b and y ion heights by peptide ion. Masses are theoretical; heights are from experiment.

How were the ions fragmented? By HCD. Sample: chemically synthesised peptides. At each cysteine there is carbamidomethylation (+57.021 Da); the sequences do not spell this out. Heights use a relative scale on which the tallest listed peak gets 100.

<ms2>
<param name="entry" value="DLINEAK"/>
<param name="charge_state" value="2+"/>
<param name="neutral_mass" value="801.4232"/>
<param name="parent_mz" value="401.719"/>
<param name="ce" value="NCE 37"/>
<mz_array>147.113 218.150 229.118 347.193 461.235 574.320</mz_array>
<intensity_array>46 100 26 22 69 54</intensity_array>
<label>"y1" "y2" "b2" "y3" "y4" "y5"</label>
</ms2>

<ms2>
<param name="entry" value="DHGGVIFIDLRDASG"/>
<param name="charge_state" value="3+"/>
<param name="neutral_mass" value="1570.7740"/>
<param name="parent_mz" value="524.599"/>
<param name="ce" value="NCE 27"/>
<mz_array>163.071 253.093 290.148 309.664 310.115 349.135 363.682 367.136 367.177 420.224 423.719 466.204 497.254 505.237 579.289 603.330 612.330 618.321 669.844 705.362 726.357 733.348 748.878 839.441 846.432 954.468 993.500</mz_array>
<intensity_array>17 11 1 1 2 1 8 5 1 2 9 43 3 12 80 1 4 35 12 27 80 100 8 3 30 5 8</intensity_array>
<label>"y2" "b2" "b6^2+" "y6^2+" "b3" "y4" "b7^2+" "b4" "y7^2+" "b8^2+" "y8^2+" "b5" "y9^2+" "y5" "b6" "y11^2+" "b11^2+" "y6" "b12^2+" "b13^2+" "b7" "y7" "b14^2+" "b8" "y8" "b9" "y9"</label>
</ms2>

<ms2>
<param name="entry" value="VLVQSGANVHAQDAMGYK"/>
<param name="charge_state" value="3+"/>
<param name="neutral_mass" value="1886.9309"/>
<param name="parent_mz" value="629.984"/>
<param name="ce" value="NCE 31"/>
<mz_array>147.113 213.160 310.176 312.228 367.198 498.238 510.732 560.266 569.275 617.288 652.806 681.317 684.302 724.833 788.862 789.888 812.361 838.396 871.420 883.398 894.939 1020.457 1119.525 1233.568 1361.627 1448.659</mz_array>
<intensity_array>10 76 6 7 13 7 13 5 16 11 6 28 7 100 37 8 9 59 1 28 7 36 7 6 4 7</intensity_array>
<label>"y1" "b2" "y2" "b3" "y3" "y4" "y9^2+" "y10^2+" "y5" "y11^2+" "y12^2+" "y13^2+" "y6" "y14^2+" "y15^2+" "b16^2+" "y7" "y16^2+" "b17^2+" "y8" "y17^2+" "y9" "y10" "y11" "y13" "y14"</label>
</ms2>